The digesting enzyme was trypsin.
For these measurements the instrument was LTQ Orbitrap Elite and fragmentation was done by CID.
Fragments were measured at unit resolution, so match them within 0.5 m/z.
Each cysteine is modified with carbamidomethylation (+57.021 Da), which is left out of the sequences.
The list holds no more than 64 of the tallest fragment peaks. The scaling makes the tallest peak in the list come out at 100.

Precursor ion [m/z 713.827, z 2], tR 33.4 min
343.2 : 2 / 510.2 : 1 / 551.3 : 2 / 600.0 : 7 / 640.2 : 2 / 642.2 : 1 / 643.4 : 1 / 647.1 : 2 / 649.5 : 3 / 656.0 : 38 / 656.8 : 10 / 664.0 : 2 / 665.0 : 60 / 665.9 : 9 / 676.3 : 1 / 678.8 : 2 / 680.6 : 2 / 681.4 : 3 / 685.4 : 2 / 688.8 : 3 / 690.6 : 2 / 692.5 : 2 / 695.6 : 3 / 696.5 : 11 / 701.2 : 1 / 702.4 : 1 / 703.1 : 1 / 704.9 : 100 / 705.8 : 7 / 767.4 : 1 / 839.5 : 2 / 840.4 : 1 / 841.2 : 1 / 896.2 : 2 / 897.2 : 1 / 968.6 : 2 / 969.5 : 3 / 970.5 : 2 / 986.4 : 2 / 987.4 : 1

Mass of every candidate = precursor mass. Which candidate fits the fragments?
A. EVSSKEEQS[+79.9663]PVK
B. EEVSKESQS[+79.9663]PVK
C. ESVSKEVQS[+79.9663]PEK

Option A: EVSSKEEQS[+79.9663]PVK.

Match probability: 0.99
Assignments: y3 = 343.2; y7 = 896.2; y10^2+ = 600.0; y11^2+ = 649.5; b9-H3PO4 = 986.4; prec-H3PO4^2+ = 665.0; prec-H2O^2+ = 704.9; y7 13C = 897.2; b9-H3PO4 13C = 987.4